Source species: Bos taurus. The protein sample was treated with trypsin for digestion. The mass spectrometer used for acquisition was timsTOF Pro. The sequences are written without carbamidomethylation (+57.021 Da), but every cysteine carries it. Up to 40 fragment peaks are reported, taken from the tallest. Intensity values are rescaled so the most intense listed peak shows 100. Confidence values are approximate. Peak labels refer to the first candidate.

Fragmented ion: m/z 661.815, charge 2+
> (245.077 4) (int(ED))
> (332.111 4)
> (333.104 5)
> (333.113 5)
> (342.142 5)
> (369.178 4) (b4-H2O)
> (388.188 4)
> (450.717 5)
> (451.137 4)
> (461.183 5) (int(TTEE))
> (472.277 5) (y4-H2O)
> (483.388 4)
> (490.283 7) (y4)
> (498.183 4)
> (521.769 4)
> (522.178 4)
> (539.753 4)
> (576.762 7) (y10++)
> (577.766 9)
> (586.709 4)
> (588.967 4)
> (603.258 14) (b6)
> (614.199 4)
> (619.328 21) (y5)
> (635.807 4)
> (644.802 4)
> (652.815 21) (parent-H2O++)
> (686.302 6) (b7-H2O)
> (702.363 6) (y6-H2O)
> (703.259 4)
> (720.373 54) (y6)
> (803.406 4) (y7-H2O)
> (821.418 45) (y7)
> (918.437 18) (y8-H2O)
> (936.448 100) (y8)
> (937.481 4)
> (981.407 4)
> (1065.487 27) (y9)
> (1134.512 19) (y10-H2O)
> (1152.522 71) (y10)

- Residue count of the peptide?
  The peptide is 12 residues long.

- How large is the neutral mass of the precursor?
  1321.615 Da, from (m/z − 1.00728) × 2.

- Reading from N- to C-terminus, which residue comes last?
  Residue: lysine (K).

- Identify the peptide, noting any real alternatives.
  GLSEDTTEETLK (very high)